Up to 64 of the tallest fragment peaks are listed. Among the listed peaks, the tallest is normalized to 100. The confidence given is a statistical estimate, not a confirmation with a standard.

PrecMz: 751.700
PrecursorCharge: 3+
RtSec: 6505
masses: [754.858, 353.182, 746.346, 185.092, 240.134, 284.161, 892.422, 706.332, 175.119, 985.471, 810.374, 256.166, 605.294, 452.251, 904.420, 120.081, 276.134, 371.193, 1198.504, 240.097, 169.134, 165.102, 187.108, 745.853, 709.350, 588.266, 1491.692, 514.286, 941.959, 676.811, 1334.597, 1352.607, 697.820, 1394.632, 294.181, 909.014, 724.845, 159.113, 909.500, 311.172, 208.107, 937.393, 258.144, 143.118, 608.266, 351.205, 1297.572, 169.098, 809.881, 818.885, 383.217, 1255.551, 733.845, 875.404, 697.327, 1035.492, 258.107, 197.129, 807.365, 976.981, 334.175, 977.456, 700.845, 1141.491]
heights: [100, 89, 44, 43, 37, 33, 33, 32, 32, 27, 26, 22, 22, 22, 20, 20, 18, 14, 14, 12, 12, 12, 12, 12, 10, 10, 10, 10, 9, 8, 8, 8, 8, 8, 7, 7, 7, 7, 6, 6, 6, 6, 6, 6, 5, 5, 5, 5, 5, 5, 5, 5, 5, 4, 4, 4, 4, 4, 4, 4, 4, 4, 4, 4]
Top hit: (ac)-AAVSVFQPPVGGFSFDNC(cam)RR (prob. 99%)
Elemental formula: C100H149N29O29S
Monoisotopic mass: 2252.0797 Da
Explained intensity: 83%
Bonds covered: 10 of 19
Species: Mus musculus
Measured neutral mass: 2252.078 Da
Labelled peaks: imm F = 120.081, VS-CO internal = 159.113, VS-H2O internal = 169.098, PV-CO internal = 169.134, y1 = 175.119, b2 = 185.092, VS internal = 187.108, PV internal = 197.129, AVS-H2O internal = 240.134, a3 = 256.166, AVS internal = 258.144, FQ internal = 276.134, b3 = 284.161, PPV internal = 294.181, PVGG internal = 311.172, SVF internal = 334.175, PPVG internal = 351.205, b4-H2O = 353.182, b4 = 371.193, b5-H2O = 452.251, y4-NH3 = 588.266, y4 = 605.294, y10^2+ = 608.266, y12-H2O^2+ = 697.327, y12-NH3^2+ = 697.820, y12^2+ = 706.332, y13-H2O^2+ = 745.853, y13-NH3^2+ = 746.346, y13^2+ = 754.858, y14-H2O^2+ = 809.881, y14-NH3^2+ = 810.374, y14^2+ = 818.885, y15^2+ = 892.422, y7-NH3 = 937.393, y16^2+ = 941.959, y17^2+ = 985.471, y9-NH3 = 1141.491, y10-NH3 = 1198.504, y11-NH3 = 1297.572, y12-NH3 = 1394.632, y13-NH3 = 1491.692

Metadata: Sample organism: Mus musculus. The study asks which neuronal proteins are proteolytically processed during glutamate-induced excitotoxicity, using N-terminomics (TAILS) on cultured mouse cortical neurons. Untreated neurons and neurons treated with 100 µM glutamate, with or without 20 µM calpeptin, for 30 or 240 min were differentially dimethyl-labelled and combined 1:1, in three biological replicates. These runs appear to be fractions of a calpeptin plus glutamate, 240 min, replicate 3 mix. The sample: strain: C57BL/6; material: primary cortical neurons (embryonic, 7 days in vitro); medium: neurobasal medium with B27; extract: N-terminal peptide enrichment (TAILS); fraction: fraction 2. Protease: trypsin. These are HCD spectra acquired on LTQ Orbitrap.